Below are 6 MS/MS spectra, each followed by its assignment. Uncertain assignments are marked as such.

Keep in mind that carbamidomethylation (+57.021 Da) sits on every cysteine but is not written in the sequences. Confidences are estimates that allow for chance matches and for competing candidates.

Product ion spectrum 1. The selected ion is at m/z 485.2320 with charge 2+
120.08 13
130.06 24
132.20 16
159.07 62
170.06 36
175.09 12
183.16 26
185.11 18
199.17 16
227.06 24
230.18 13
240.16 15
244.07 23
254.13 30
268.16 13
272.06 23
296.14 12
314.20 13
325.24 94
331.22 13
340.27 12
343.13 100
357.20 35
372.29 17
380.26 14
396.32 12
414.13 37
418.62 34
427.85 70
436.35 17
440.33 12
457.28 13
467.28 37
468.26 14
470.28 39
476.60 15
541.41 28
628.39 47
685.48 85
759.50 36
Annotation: [(175.09, "y1 +R"), (331.22, "b3 +WGS"), (357.20, "y3-H3PO4"), (470.28, "y4-H3PO4"), (541.41, "y5-H3PO4"), (685.48, "y7-H3PO4"), (244.07, "b2 or y2-H3PO4"), (628.39, "b6 or y6-H3PO4"), (436.35, "precursor-H3PO4²⁺")]
Peptide: WGSALLS[+79.9663]R
Confidence: highly likely, 95%
Molecular formula: C40H65N12O14P
Calculated monoisotopic mass: 968.4481 Da
From protein: PEX5-related protein (PEX5L, Q8IYB4)
Protein positions: 251-258

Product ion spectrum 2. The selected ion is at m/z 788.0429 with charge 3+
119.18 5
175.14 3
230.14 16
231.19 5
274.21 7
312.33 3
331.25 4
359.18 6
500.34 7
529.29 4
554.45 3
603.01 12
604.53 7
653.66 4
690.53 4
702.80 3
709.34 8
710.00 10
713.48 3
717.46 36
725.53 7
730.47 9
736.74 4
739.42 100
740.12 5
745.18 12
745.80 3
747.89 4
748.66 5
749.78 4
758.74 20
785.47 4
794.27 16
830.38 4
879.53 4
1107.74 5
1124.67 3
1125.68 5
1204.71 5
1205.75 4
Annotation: [(175.14, "y1 +R"), (274.21, "y2 +V"), (500.34, "y4 +PE"), (725.53, "y6 +PK"), (1204.71, "y10"), (603.01, "y10²⁺"), (653.66, "y11²⁺ +T"), (710.00, "y12²⁺ +L"), (758.74, "y13²⁺ +P"), (794.27, "y14²⁺ +A"), (230.14, "b2 +TQ"), (359.18, "b3 +E"), (529.29, "b10²⁺"), (604.53, "y11-H3PO4²⁺"), (709.34, "y13-H3PO4²⁺"), (745.18, "y14-H3PO4²⁺"), (830.38, "b8-NH3"), (331.25, "a3"), (1205.75, "y10 13C")]
Peptide: TQESCGIAPLTPSQS[+79.9663]PKPEVR
Confidence: more likely than not, 80%
Next best: TQESCGIAPLTPS[+79.9663]QSPKPEVR - less likely, 15%
The doubt is over which residue is modified.
From protein: Heat shock 70 kDa protein 12B (HSPA12B, Q96MM6)
Protein positions: 32-52

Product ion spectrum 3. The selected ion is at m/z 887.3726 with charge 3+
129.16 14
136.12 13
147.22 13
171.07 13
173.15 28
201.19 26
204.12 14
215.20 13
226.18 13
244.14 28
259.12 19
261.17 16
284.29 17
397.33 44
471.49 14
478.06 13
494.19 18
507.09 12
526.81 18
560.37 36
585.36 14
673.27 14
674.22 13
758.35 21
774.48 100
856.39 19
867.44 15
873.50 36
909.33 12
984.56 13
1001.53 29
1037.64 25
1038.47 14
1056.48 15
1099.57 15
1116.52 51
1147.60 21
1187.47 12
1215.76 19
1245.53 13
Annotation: [(147.22, "y1 +K"), (397.33, "y3 +SY"), (560.37, "y4 +Y"), (774.48, "y6 +TL"), (873.50, "y7 +V"), (1001.53, "y8 +Q"), (1116.52, "y9 +D"), (1215.76, "y10 +V"), (201.19, "b2 +SL"), (909.33, "b8"), (1056.48, "b9 +M[+15.9949]"), (1187.47, "b10 +M"), (129.16, "y1-H2O"), (984.56, "y8-NH3"), (1099.57, "y9-NH3"), (867.44, "y14-H2O²⁺"), (173.15, "a2"), (673.27, "y5 or y11²⁺"), (136.12, "imm Y")]
Peptide: SLPGES[+79.9663]EEM[+15.9949]MEEVDQVTLYSYK
Confidence: about even, 55%
Next best: SLPGES[+79.9663]EEMM[+15.9949]EEVDQVTLYSYK - about even, 40%
The doubt is over which residue is modified.
From protein: Inter-alpha-trypsin inhibitor heavy chain H2 (ITIH2, P19823)
Protein positions: 55-76

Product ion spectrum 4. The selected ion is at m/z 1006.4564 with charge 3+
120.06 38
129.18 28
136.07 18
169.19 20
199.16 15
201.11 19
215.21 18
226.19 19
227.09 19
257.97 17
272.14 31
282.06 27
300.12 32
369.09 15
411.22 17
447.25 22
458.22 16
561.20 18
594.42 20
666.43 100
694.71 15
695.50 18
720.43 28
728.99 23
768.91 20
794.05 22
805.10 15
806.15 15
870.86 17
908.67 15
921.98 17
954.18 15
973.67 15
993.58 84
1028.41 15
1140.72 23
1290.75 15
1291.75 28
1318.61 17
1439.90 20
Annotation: nothing assigned
Peptide: unknown

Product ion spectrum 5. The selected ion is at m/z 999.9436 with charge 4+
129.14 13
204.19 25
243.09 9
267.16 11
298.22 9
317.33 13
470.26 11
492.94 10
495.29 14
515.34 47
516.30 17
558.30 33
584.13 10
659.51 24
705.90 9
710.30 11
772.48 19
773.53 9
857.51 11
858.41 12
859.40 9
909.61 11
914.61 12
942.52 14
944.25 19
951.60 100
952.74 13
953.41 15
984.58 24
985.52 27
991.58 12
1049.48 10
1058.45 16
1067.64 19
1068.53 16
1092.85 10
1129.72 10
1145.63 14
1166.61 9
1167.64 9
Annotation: nothing assigned
Peptide: no peptide assigned

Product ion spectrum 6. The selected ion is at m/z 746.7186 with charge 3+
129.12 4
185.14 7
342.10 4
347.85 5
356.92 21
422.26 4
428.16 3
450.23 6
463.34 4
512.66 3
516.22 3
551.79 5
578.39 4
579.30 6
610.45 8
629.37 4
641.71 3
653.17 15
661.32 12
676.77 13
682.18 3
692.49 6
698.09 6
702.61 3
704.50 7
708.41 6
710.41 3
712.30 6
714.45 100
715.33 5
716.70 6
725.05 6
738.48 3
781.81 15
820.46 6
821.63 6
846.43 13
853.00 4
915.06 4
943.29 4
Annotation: [(342.10, "y2 +S[+79.9663]R"), (463.34, "y7²⁺"), (661.32, "y11²⁺"), (185.14, "b2 +LA"), (450.23, "b5 +AGH"), (579.30, "b6 +E"), (692.49, "b7 +L"), (820.46, "b8 +Q"), (428.16, "y4-H3PO4"), (712.30, "y6-H3PO4"), (356.92, "y6-H3PO4²⁺"), (725.05, "y13-H3PO4²⁺"), (781.81, "y14-H3PO4²⁺"), (846.43, "y15-H3PO4²⁺"), (676.77, "y19-H3PO4³⁺"), (422.26, "a5"), (653.17, "y11-NH3²⁺ or y18-H3PO4³⁺"), (714.45, "precursor-H3PO4³⁺")]
Peptide: LAAGHELQPLAIVDQRPSS[+79.9663]R
Confidence: about even, 55%
Next best: LAAGHELQPLAIVDQRPS[+79.9663]SR - about even, 40%
The doubt is over which residue is modified.
From protein: Gap junction alpha-1 protein (GJA1, P17302)
Protein positions: 347-366

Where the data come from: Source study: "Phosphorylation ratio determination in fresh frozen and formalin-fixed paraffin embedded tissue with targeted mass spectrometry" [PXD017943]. The specimen is from Homo sapiens. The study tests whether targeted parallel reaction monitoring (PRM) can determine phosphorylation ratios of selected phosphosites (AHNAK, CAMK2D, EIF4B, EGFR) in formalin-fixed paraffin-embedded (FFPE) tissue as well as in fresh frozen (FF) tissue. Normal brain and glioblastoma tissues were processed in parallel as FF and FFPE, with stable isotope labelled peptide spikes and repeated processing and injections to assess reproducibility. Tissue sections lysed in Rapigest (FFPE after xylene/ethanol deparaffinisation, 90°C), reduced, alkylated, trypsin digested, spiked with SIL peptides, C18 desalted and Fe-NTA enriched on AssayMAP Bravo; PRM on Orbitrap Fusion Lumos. The instrument in this experiment was Orbitrap Fusion Lumos. Fragment tolerance: 0.5 m/z.